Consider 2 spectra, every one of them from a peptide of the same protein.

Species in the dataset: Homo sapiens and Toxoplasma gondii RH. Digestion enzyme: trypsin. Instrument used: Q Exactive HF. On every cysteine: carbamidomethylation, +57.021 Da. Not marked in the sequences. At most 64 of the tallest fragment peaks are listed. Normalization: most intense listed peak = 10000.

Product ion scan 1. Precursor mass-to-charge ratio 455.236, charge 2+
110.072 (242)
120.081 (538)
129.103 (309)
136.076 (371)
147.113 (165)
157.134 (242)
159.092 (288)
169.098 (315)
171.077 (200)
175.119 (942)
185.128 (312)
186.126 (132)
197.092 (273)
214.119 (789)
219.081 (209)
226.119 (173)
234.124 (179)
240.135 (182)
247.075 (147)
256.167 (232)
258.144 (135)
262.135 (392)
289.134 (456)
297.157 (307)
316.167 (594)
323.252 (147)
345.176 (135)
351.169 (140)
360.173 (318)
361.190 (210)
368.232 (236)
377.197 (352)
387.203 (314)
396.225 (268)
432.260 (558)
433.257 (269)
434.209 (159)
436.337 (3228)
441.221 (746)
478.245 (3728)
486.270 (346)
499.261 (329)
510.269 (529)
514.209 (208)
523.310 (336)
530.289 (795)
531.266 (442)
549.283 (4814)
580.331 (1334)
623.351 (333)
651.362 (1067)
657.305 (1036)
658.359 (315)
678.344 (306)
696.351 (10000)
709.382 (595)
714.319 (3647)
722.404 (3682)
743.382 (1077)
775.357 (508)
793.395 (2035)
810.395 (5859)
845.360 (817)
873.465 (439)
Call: VNFATAMR (secure, 99%)
Fragment ions:
696.351 → y6
810.395 → y7
549.283 → y5
478.245 → y4
175.119 → y1
214.119 → b2
120.081 → Imm-F
289.134 → y2-NH3
377.197 → y3
360.173 → y3-NH3
678.344 → y6-H2O
197.092 → b2-NH3
361.190 → b3
186.126 → a2

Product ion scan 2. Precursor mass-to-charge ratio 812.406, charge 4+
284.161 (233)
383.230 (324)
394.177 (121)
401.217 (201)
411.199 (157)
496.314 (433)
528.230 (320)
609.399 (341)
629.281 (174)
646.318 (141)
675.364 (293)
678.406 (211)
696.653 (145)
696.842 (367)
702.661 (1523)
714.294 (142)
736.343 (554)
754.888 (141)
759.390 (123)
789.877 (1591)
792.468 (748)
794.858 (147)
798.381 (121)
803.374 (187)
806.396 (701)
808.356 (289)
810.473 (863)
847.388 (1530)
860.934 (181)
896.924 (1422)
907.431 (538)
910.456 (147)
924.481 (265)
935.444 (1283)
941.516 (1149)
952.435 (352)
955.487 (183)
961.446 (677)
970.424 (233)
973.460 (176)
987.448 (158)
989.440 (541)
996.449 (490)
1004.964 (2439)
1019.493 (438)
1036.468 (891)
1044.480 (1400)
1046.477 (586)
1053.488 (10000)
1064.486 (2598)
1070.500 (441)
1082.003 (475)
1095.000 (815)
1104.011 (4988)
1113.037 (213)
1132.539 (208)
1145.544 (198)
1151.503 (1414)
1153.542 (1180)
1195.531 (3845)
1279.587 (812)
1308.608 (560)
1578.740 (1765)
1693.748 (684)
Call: SPVVLLSNMVTPSEVDGELKDEVREECSK (secure, 99%)
Fragment ions:
1053.488 → y18^2+
1104.011 → y19^2+
1004.964 → y17^2+
1578.740 → y13
789.877 → y13^2+
847.388 → y14^2+
702.661 → y18^3+
896.924 → y15^2+
1151.503 → y9
1044.480 → y18-H2O^2+
1153.542 → y20^2+
941.516 → b9
1036.468 → y8
810.473 → b8
1095.000 → y19-H2O^2+
1279.587 → y10
792.468 → b8-H2O
961.446 → y16^2+
736.343 → y19^3+
907.431 → y7
996.449 → y17-NH3^2+
496.314 → b5
696.842 → y11^2+
952.435 → y16-H2O^2+
609.399 → b6
383.230 → b4
528.230 → int PSEVD
808.356 → y6
924.481 → b9-NH3
284.161 → b3
394.177 → y3

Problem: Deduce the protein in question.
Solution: RNA recognition motif-containing protein (BN1205_046590, B9PUI6, Toxoplasma gondii).

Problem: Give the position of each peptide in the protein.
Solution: VNFATAMR (323-330), SPVVLLSNMVTPSEVDGELKDEVREECSK (442-470).

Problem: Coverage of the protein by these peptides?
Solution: Covered: 37 of 532 residues = 7%.